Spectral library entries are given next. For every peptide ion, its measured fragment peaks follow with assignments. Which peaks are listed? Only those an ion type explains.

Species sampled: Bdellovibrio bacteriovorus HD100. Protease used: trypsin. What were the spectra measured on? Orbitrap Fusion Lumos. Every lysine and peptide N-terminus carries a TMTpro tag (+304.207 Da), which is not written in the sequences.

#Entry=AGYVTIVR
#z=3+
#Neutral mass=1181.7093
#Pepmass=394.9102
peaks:
    [158.092:8] (y1-NH3+)
    [175.119:46] (y1+)
    [257.161:24] (y2-NH3+)
    [274.187:60] (y2+)
    [305.214:100] (cleaved tag)
    [370.245:5] (y3-NH3+)
    [375.727:4] (y6++)
    [387.270:95] (y3+)
    [695.402:6] (b4+)
    [768.458:3] (a5+)
    [796.450:4] (b5+)
Certainty: 95%